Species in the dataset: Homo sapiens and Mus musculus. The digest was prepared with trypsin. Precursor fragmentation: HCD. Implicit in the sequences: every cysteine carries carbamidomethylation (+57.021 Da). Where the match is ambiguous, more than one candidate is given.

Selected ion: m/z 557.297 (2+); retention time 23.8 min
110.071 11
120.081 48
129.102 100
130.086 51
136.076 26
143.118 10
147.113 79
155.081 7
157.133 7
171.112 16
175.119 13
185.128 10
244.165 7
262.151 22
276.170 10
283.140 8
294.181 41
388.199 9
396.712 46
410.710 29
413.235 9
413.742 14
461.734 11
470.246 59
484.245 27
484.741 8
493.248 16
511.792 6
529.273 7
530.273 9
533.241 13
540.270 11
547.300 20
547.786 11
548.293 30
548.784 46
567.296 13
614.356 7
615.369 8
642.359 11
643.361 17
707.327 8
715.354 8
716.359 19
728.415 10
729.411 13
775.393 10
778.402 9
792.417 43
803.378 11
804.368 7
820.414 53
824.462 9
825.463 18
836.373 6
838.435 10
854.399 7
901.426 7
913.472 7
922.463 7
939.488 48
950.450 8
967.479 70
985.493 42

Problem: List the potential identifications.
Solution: KFRDCLFK (high)

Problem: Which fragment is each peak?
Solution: 120.081 -> immonium F | 129.102 -> y1-H2O | 130.086 -> y1-NH3 | 147.113 -> y1 | 276.170 -> b2 | 294.181 -> y2 | 410.710 -> b6^2 | 484.245 -> b7^2 | 484.741 -> y7-NH3^2 | 493.248 -> y7^2 | 530.273 -> b4-NH3 | 547.300 -> b4 | 548.293 -> prec-H2O^2 | 548.784 -> prec-NH3^2 | 567.296 -> y4 | 707.327 -> b5 | 792.417 -> a6 | 803.378 -> b6-NH3 | 820.414 -> b6 | 939.488 -> a7 | 950.450 -> b7-NH3 | 967.479 -> b7 | 985.493 -> y7

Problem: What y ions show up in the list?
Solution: y1, y2, y4 and y7.

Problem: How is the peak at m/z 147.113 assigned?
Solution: Peak m/z 147.113 -> y1: the last residue (K), charge 1+.

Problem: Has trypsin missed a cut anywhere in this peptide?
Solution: 2, on the C-terminal side of K1 and R3.

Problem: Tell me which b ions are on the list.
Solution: b2, b4, b5, b6 and b7.